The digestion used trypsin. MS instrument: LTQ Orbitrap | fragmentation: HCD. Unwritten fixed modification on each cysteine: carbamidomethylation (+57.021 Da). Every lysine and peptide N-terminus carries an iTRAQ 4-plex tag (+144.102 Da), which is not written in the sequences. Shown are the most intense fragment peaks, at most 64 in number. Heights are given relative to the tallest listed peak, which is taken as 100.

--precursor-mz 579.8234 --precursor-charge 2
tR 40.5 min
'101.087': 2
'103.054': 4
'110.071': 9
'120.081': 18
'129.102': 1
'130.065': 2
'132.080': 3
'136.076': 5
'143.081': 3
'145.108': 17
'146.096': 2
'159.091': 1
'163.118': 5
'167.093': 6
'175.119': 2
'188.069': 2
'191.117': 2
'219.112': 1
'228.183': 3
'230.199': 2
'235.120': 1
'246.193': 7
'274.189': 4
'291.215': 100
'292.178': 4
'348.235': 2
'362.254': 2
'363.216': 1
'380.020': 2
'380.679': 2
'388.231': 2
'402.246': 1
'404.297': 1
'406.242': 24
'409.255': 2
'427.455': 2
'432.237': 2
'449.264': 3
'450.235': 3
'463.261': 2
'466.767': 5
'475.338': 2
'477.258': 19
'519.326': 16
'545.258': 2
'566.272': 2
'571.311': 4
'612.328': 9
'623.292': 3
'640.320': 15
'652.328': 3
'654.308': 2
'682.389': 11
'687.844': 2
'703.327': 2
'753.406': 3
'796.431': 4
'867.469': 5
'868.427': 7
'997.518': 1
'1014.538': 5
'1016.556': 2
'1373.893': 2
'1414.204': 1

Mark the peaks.
291.215 -> y1, 406.242 -> y2, 519.326 -> y3, 682.389 -> y4, 796.431 -> y5, 867.469 -> y6, 292.178 -> b1, 363.216 -> b2, 477.258 -> b3, 640.320 -> b4, 753.406 -> b5, 868.427 -> b6, 274.189 -> y1-NH3, 388.231 -> y2-H2O, 623.292 -> b4-NH3, 449.264 -> a3, 612.328 -> a4, 571.311 -> precursor-NH3^2+, 120.081 -> Imm-F, 136.076 -> Imm-Y, 145.108 -> tag ion

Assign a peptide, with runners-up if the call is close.
- FANYIDK (0.99)

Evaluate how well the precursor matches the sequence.
Calculation gives m/z 579.8235, hence an error of -0.2 ppm.

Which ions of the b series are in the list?
b1, b2, b3, b4, b5 and b6.

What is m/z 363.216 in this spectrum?
For m/z 363.216, the assignment is b2: the first 2 residues (FA), charge 1+.